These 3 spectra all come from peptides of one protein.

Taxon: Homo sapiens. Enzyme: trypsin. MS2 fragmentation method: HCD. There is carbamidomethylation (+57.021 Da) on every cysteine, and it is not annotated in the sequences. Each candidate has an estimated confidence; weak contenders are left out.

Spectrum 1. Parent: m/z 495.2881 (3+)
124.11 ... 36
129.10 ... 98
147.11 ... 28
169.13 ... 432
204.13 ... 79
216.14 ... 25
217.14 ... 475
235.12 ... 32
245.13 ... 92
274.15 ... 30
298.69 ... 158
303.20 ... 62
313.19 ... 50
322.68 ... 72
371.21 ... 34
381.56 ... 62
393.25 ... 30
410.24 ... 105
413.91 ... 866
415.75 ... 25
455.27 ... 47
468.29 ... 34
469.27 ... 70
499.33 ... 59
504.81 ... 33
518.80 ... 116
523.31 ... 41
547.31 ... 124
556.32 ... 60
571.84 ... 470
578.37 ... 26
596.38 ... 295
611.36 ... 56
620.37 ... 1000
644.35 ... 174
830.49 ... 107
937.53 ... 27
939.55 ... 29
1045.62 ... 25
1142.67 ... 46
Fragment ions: y(1)-H2O 129.10; y(1) 147.11; y(2) 204.13; internal SK 216.14; a(2) 217.14; internal PH 235.12; b(2) 245.13; y(6)++ 298.69; y(3) 303.20; internal PSK 313.19; y(11)+++ 381.56; internal PPVV 393.25; internal PPSK 410.24; y(12)+++ 413.91; y(8)++ 415.75; y(5) 499.33; y(10)++ 523.31; y(11)++ 571.84; y(6) 596.38; y(12)-H2O++ 611.36; y(12)++ 620.37; internal PPSKPH 644.35; y(8) 830.49; y(10) 1045.62; y(11) 1142.67
First choice: IMPPSKPHPPVVGK
Estimated probability: 99%
Alternative assignments: n/a

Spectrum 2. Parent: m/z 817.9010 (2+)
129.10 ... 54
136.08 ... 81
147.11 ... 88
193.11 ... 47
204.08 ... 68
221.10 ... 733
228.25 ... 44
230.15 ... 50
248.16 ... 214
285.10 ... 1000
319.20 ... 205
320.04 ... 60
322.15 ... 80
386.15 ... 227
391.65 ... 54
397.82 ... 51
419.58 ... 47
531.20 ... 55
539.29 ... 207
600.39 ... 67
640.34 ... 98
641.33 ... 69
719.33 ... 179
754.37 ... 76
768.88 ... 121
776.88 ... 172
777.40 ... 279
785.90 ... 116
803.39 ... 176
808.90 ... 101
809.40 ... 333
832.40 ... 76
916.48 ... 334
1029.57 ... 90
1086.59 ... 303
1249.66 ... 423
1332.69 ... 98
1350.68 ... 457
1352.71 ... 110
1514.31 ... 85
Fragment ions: y(1)-H2O 129.10; Imm-Y 136.08; y(1) 147.11; b(2)-CH4SO 221.10; y(2)-H2O 230.15; y(2) 248.16; b(2) 285.10; y(3) 319.20; b(3)-CH4SO 322.15; b(3) 386.15; b(4)-H2O 531.20; y(5) 539.29; y(6) 640.34; prec-CH4SO++ 785.90; y(7) 803.39; prec-H2O++ 808.90; prec-NH3++ 809.40; b(7) 832.40; y(8) 916.48; y(9) 1029.57; y(10) 1086.59; y(11) 1249.66; y(12)-H2O 1332.69; y(12) 1350.68
First choice: M[Oxidation]HTYGIIYTGYATK
Estimated probability: 99%
Alternative assignments: n/a

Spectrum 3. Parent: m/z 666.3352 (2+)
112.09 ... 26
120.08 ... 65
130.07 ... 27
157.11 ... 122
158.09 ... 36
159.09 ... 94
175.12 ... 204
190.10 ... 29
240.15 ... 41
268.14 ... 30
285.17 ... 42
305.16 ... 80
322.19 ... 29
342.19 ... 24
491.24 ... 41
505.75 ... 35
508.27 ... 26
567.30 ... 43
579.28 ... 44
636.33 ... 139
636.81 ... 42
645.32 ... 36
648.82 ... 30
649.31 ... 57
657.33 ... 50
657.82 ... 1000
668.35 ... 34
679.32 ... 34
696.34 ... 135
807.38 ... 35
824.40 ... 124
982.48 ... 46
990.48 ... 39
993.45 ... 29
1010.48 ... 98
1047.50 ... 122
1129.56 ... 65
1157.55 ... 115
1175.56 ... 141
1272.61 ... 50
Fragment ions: Imm-R-NH3 112.09; Imm-F 120.08; y(1)-H2O 157.11; y(1)-NH3 158.09; Imm-W 159.09; y(1) 175.12; b(2)-NH3 268.14; b(2) 285.17; y(2)-NH3 305.16; y(2) 322.19; b(3) 342.19; y(3)-NH3 491.24; b(8)++ 505.75; y(3) 508.27; b(5) 567.30; b(9)++ 579.28; y(4) 636.33; prec-H2O++ 657.33; prec-NH3++ 657.82; a(6) 668.35; b(6)-NH3 679.32; b(6) 696.34; b(7)-NH3 807.38; b(7) 824.40; a(8) 982.48; y(7) 990.48; b(8)-NH3 993.45; b(8) 1010.48; y(8) 1047.50; a(9) 1129.56; b(9) 1157.55; y(9) 1175.56
First choice: RQGPQEQWFR
Estimated probability: 99%
Alternative assignments: n/a

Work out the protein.
Fibronectin type 3 and ankyrin repeat domains protein 1 (FANK1, Q8TC84).

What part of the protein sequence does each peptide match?
IMPPSKPHPPVVGK (6-19), RQGPQEQWFR (37-46), MHTYGIIYTGYATK (56-69).

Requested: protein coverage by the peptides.
38 of 345 amino acid residues (11%).